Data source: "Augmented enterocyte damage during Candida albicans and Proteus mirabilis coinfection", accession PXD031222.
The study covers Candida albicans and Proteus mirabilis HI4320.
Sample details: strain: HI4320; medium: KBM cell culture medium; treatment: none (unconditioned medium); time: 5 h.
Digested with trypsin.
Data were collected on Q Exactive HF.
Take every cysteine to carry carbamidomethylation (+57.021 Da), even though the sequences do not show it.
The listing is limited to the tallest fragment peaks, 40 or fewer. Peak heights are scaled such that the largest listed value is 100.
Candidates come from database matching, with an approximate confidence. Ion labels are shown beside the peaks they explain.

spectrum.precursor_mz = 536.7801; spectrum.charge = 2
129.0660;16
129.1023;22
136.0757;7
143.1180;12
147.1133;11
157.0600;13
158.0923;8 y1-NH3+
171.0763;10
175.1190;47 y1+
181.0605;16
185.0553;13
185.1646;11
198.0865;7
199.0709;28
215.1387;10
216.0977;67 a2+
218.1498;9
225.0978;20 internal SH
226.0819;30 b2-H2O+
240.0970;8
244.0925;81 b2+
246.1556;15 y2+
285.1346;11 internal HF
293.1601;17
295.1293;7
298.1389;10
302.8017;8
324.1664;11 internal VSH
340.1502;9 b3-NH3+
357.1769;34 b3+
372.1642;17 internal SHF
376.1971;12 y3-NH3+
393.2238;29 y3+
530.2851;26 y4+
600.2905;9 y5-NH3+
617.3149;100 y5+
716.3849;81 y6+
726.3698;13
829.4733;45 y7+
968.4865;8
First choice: NELVSHFAR (prob. 99%)
Modified residues: none; Formula: C47H73N15O14; Cleavages seen: 7 of 8; Measured neutral mass: 1071.546 Da; Order not shown by the fragments: N1-E2